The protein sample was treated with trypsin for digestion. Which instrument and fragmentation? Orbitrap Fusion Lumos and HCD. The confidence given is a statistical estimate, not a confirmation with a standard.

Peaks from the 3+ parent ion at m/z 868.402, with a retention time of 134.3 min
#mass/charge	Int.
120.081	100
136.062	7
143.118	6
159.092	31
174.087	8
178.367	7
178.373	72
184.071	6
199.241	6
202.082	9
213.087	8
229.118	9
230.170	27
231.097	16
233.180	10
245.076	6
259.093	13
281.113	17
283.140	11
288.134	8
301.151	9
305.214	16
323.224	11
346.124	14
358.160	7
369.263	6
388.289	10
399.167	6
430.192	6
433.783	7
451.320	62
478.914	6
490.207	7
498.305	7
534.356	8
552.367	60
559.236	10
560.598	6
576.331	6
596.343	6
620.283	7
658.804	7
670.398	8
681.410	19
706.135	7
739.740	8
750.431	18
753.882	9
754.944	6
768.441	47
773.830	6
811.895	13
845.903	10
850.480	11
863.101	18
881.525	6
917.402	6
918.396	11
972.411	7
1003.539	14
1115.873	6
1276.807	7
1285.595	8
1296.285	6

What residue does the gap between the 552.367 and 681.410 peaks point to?
The gap is 129.043, which matches glutamate (E), residue mass 129.043.

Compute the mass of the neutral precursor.
2602.184 Da, where the mass equals 3 times (m/z − 1.00728).

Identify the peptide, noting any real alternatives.
NSVEEWTTEDWTEDLSETK(tmtpro)
Confidence in the match: near certain

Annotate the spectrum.
imm(W)	159.092
a2	174.087
b2-H2O	184.071
b2	202.082
b3-H2O	283.140
b3	301.151
cleaved tag	305.214
internal-TED	346.124
internal-VEE	358.160
b4	430.192
y1	451.320
y2-H2O	534.356
y2	552.367
b5	559.236
y3	681.410
y4-H2O	750.431
y4	768.441
y5	881.525

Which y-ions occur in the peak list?
y1, y2, y3, y4 and y5.

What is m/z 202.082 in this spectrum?
m/z 202.082 is labelled b2, which refers to the first 2 residues (NS), charge 1+.

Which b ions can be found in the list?
b2, b3, b4 and b5.